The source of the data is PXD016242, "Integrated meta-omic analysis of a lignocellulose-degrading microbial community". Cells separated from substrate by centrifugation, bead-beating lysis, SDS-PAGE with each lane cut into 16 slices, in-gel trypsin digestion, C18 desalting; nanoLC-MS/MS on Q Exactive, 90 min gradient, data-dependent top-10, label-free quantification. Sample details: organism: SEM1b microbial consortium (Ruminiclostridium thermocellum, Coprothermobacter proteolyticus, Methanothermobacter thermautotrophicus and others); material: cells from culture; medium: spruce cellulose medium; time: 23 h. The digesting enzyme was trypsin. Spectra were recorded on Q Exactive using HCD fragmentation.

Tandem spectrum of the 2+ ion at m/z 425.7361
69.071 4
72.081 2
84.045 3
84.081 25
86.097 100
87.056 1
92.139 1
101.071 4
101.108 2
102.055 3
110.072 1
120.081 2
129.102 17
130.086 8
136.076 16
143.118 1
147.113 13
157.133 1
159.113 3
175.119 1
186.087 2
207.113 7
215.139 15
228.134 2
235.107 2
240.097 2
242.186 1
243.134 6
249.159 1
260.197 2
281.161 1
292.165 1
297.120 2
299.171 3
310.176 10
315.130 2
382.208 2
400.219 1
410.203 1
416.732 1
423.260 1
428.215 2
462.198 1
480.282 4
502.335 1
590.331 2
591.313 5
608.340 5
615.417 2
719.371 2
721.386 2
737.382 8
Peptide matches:
  IEQGIYK, 90%
Explained intensity: 85%
Backbone bonds with an ion: 6 of 6
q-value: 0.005
From protein: Corrinoid/iron-sulfur protein large subunit (acsC, F4LVQ0)
Residues: 324-330
Measured neutral mass: 849.458 Da
Fragment assignments:
ion	m/z
imm. L/I	86.097
imm. K-NH3	84.081
y1-H2O	129.102
imm. Y	136.076
a2	215.139
y1	147.113
y2	310.176
y1-NH3	130.086
y6	737.382
b2	243.134
y5-NH3	591.313
y5	608.340
y4	480.282
imm. Q	101.071
imm. E	102.055
imm. E-H2O	84.045
int. QGI	299.171
int. EQG	315.130
y6-H2O	719.371
int. EQG-H2O	297.120
int. QG	186.087
b4	428.215
imm. K	101.108
p-H2O(2+)	416.732
b4-H2O	410.203
y2-H2O	292.165
y3	423.260
a4	400.219